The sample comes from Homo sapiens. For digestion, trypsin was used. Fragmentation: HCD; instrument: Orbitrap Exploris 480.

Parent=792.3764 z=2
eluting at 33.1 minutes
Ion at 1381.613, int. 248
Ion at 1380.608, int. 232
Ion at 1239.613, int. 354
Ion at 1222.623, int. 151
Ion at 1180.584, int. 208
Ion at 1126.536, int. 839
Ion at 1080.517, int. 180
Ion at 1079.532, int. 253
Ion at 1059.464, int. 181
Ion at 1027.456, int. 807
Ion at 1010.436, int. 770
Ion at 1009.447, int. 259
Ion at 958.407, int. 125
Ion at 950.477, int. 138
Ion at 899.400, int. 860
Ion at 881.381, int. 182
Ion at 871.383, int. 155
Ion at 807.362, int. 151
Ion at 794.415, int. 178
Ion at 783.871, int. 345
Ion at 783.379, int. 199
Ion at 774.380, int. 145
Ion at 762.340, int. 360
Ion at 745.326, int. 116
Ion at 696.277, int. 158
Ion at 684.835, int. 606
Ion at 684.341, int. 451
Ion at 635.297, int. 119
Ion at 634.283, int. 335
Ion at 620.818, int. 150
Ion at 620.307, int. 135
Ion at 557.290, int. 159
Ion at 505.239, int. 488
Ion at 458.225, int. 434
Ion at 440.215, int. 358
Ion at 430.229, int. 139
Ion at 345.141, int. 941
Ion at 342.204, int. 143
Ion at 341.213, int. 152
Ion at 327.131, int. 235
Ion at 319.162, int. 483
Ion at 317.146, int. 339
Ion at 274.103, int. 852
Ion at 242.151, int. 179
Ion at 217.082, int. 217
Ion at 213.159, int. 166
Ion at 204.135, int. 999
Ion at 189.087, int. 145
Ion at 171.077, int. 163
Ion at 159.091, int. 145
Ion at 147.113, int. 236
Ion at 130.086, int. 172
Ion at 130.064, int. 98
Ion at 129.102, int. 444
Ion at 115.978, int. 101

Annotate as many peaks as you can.
* 129.10 = y1-H2O
* 130.09 = y1-NH3
* 147.11 = y1
* 159.09 = imm(W)
* 189.09 = a2
* 204.14 = y2
* 213.16 = LV internal
* 217.08 = b2
* 242.15 = GAL internal
* 274.10 = b3
* 317.15 = a4
* 319.16 = y3
* 327.13 = b4-H2O
* 345.14 = b4
* 430.23 = a5
* 440.22 = b5-H2O
* 458.23 = b5
* 505.24 = y4
* 557.29 = b6
* 620.31 = y10(2+)
* 634.28 = y5
* 684.34 = y12(2+)
* 745.33 = y6-NH3
* 762.34 = y6
* 783.38 = p-H2O(2+)
* 783.87 = p-NH3(2+)
* 881.38 = y7-H2O
* 899.40 = y7
* 950.48 = b9
* 1009.45 = y8-H2O
* 1010.44 = y8-NH3
* 1027.46 = y8
* 1126.54 = y9
* 1239.61 = y10
* 1380.61 = b12
* 1381.61 = b12+i

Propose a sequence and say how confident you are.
{"TDGALVQHQEWDGK": 0.99}

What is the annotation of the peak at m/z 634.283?
The signal at m/z 634.283 corresponds to y5, namely the last 5 residues (EWDGK), charge 1+.